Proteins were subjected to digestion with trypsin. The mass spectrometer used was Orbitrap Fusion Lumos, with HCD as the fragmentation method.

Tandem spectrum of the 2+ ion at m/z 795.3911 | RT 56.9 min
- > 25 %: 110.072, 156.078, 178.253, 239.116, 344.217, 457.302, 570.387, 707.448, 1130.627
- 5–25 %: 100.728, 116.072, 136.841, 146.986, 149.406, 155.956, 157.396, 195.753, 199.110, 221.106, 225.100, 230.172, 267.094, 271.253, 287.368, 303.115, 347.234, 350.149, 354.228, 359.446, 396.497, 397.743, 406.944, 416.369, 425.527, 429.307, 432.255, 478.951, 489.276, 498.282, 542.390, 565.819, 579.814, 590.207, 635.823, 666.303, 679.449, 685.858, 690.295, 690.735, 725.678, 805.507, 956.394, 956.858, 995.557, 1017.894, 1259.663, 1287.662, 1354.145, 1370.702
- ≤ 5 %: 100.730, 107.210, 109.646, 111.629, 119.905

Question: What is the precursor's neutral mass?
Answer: That works out to 1588.768 Da: (m/z − 1.00728) × 2.

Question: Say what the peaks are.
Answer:
y1: 156.078
y2: 303.115
b1: 344.217
b2: 457.302
b3: 570.387
b4: 707.448
b5++: 397.743
b7: 995.557
b7++: 498.282
b8++: 579.814
b9: 1287.662
y2-CH4SO: 239.116
y8-CH4SO: 956.394
b6-H2O++: 432.255
b7-H2O++: 489.276
b9-NH3++: 635.823
b10-CH4SO: 1370.702
a2: 429.307
a3: 542.390
a4: 679.449
a9: 1259.663
internal HS: 225.100
imm(H): 110.072
cleaved tag: 230.172

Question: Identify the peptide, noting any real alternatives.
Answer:
  [+229.1629]-NLIHSSNYEM[+15.9949]H, high

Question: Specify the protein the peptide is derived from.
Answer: Sigma54 specific transcriptional regulator, Fis family (Dhaf_1900, B8FQQ1), residues 105 to 115.

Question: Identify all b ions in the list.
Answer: b1, b2, b3, b4, b5, b7, b8 and b9.

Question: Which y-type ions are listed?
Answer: y1 and y2.

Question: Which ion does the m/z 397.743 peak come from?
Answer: Assignment for m/z 397.743: b5++, i.e. the first 5 residues (NLIHS), charge 2+.